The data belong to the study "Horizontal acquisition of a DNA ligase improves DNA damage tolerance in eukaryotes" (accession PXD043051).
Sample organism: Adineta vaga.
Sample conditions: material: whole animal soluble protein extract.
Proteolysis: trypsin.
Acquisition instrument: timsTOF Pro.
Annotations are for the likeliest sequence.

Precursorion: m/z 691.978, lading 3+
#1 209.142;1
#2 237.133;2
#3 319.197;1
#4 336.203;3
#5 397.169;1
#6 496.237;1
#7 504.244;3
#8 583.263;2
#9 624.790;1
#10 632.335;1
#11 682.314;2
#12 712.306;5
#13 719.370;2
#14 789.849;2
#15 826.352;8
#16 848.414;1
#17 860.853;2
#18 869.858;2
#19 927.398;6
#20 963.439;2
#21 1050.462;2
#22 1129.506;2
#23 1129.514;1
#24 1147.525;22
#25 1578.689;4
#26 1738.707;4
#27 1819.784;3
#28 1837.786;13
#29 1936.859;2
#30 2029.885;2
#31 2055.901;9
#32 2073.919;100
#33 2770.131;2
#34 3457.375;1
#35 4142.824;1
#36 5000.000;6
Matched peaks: 209.142 is a2, 237.133 is b2, 336.203 is b3, 496.237 is b4, 504.244 is y4, 583.263 is b5, 624.790 is y11²⁺, 632.335 is y5, 712.306 is b6, 719.370 is y6, 789.849 is y14²⁺, 826.352 is b7, 848.414 is y7, 860.853 is y15-H2O²⁺, 869.858 is y15²⁺, 927.398 is b8, 963.439 is y8, 1050.462 is y9, 1129.514 is y10-H2O, 1147.525 is y10, 1578.689 is y14, 1738.707 is y15, 1819.784 is y16-H2O, 1837.786 is y16, 1936.859 is y17, 2073.919 is p
Proposed sequence: HVVC[Carbamidomethyl]SENTPSDESKAEER (confidence 0.99)
Modified residues: carbamidomethylation on C4 | Chemical formula: C82H132N26O35S | Theoretical neutral mass: 2072.9069 Da | Share of listed intensity explained: 88% | Backbone bonds with an ion: 14 of 17 | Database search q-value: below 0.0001 | Precursor neutral mass: 2072.912 Da